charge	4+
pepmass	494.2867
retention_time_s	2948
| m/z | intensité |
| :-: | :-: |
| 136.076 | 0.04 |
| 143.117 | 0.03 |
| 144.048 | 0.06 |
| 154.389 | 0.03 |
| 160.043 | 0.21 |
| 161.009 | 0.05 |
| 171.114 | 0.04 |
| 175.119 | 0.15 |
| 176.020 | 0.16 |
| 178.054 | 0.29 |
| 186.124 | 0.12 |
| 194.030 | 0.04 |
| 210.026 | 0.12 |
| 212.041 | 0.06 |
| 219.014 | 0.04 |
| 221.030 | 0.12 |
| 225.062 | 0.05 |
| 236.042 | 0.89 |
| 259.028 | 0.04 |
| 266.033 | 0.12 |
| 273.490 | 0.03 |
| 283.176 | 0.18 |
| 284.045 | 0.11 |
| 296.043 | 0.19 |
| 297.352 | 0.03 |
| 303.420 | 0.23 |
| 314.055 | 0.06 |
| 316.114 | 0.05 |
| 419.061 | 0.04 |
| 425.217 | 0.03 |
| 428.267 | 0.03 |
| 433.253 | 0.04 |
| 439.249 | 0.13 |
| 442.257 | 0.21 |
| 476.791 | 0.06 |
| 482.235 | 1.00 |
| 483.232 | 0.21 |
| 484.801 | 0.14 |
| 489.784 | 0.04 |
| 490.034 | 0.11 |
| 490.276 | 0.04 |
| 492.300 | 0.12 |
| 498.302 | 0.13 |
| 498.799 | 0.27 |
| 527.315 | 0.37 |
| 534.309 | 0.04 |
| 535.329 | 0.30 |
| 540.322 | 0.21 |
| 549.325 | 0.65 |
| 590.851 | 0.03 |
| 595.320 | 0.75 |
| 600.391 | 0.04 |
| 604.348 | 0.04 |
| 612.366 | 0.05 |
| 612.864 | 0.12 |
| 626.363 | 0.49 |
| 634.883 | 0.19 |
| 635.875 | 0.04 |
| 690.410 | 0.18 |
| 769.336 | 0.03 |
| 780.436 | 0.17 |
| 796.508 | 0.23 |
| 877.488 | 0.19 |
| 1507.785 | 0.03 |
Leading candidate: RSIRPTATLTPGKLGSYR
Conf.: 99%
Modifications: none | Elemental formula: C86H148N28O25 | Calculated mass: 1973.1170 Da | Bonds covered: 9 of 17 | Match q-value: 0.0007 | Source protein: Uncharacterized protein, isoform A (Dvir\GJ14541, B4MC03) | Measured neutral mass: 1973.118 Da
Ion assignments:
m/z 136.076: imm Y
m/z 143.117: int LG-CO
m/z 171.114: int LG
m/z 175.119: y1
m/z 186.124: int GK
m/z 283.176: int PGK
m/z 425.217: y3
m/z 433.253: b8-H2O²⁺
m/z 439.249: y8²⁺
m/z 442.257: b8²⁺
m/z 482.235: y4
m/z 489.784: parent-H2O⁴⁺
m/z 490.034: parent-NH3⁴⁺
m/z 498.302: b14³⁺
m/z 498.799: b9²⁺
m/z 540.322: b10-H2O²⁺
m/z 549.325: b10²⁺
m/z 595.320: y5
m/z 626.363: b12²⁺
m/z 690.410: b13²⁺
m/z 780.436: y7
m/z 877.488: y8

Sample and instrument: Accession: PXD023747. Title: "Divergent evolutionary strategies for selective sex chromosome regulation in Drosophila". Derived from Drosophila virilis. Sample conditions: treatment: FLAG pull-down of MSL2vir-FLAG; extract: anti-FLAG affinity purification, on-bead tryptic digest. Protease used: trypsin. The measurements used Q Exactive HF as the mass spectrometer and HCD for fragmentation.